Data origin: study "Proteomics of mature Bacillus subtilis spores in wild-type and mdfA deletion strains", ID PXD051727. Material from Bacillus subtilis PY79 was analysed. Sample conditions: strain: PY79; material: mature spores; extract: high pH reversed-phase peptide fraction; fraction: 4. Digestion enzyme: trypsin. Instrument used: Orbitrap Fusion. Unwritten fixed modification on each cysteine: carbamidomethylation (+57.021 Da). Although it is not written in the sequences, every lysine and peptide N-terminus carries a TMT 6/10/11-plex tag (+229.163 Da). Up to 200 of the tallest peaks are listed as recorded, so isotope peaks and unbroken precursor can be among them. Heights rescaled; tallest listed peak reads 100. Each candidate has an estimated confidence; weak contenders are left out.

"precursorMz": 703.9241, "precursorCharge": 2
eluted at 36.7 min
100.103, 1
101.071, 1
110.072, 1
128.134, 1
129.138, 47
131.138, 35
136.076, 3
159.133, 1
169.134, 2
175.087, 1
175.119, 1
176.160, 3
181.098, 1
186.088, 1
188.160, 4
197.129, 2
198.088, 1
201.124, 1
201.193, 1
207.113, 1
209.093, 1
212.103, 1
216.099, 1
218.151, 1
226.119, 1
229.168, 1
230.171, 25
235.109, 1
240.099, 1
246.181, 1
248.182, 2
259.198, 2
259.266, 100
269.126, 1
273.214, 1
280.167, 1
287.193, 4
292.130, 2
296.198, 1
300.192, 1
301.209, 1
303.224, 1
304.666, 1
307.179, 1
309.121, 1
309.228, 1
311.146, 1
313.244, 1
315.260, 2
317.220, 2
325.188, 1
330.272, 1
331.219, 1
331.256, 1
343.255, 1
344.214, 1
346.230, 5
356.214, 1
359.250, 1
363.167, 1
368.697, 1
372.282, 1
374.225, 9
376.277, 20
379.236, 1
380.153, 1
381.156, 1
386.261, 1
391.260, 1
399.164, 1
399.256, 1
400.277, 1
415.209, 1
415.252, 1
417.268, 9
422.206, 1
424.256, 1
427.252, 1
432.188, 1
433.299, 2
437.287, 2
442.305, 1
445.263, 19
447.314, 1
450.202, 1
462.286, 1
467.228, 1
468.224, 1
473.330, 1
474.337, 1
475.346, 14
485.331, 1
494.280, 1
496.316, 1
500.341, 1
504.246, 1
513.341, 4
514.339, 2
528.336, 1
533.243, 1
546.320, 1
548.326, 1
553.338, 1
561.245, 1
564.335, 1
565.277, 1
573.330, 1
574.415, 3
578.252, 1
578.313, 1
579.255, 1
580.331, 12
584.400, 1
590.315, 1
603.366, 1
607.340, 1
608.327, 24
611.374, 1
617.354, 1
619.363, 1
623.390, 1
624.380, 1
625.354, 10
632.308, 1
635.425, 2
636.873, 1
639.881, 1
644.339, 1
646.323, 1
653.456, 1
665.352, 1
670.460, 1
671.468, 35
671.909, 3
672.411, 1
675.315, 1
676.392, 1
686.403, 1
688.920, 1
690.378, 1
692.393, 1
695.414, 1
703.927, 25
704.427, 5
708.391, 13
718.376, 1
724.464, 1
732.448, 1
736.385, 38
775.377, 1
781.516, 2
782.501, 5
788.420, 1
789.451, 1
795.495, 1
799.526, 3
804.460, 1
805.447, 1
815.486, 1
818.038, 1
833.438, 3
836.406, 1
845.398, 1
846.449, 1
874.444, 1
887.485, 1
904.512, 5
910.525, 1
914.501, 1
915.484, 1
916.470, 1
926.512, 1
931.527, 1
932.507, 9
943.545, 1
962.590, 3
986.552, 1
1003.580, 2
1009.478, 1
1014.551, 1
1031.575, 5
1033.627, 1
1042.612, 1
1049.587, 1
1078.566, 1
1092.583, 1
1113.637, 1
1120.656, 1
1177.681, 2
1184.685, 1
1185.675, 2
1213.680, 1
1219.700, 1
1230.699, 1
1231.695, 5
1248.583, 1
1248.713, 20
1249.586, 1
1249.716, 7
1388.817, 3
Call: GSAYQPVVK
Confidence: 99%
Modified residues: only the fixed ones | Calculated mass: 1405.8335 Da | Precursor error: +0.1 ppm | Share of listed intensity explained: 63% | Bond coverage: 8 of 8 | Organism: Bacillus subtilis
Explained peaks: 101.07 (imm(Q)) | 128.13 (reporter ion) | 129.14 (reporter ion) | 131.14 (reporter ion) | 136.08 (imm(Y)) | 169.13 (internal-PV-28) | 197.13 (internal-PV) | 207.11 (internal-AY-28) | 226.12 (internal-QP) | 230.17 (whole tag) | 235.11 (internal-AY) | 259.20 (a1) | 287.19 (b1) | 292.13 (internal-YQ) | 296.20 (internal-PVV) | 325.19 (internal-QPV) | 346.23 (a2) | 356.21 (b2-18) | 359.25 (y1-17) | 363.17 (internal-AYQ) | 374.23 (b2) | 376.28 (y1) | 417.27 (a3) | 424.26 (internal-QPVV) | 427.25 (b3-18) | 445.26 (b3) | 450.20 (internal-SAYQ) | 475.35 (y2) | 574.42 (y3) | 580.33 (a4) | 590.32 (b4-18) | 608.33 (b4) | 653.46 (y4-18) | 671.47 (y4) | 695.41 (precursor-17(2+)) | 703.93 (precursor(2+)) | 704.43 (precursor(2+) iso1) | 708.39 (a5) | 718.38 (b5-18) | 736.39 (b5) | 782.50 (y5-17) | 799.53 (y5) | 805.45 (a6) | 833.44 (b6) | 904.51 (a7) | 914.50 (b7-18) | 915.48 (b7-17) | 932.51 (b7) | 962.59 (y6) | 1003.58 (a8) | 1014.55 (b8-17) | 1031.58 (b8) | 1033.63 (y7) | 1120.66 (y8)